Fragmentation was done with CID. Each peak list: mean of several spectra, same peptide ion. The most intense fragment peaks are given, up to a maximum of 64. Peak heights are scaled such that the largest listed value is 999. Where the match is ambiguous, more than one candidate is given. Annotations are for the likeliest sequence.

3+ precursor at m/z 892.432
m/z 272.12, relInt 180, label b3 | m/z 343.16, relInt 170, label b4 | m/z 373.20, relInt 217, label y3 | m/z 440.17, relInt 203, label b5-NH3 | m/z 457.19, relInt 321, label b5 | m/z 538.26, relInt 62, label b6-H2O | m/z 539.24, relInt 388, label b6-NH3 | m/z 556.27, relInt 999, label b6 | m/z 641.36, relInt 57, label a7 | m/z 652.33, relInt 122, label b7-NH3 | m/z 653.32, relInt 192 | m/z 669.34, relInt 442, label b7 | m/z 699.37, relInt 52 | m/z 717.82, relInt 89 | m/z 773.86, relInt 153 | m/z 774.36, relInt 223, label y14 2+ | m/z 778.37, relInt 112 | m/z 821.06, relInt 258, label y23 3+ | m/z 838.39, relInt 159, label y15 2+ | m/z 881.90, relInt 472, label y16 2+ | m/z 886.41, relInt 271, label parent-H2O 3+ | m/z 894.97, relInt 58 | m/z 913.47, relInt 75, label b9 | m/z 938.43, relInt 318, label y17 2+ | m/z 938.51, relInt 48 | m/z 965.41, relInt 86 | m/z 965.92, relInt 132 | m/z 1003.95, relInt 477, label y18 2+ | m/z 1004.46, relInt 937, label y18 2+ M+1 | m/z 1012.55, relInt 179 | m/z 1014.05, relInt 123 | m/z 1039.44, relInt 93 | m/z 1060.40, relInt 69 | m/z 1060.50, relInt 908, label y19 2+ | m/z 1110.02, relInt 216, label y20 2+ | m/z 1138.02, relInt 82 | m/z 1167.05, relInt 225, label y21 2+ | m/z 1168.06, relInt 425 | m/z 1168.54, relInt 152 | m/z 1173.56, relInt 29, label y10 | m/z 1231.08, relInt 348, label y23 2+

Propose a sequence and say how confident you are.
DVGANVIMISQASSEHSVC(cam)FAVPEK - secure, 99%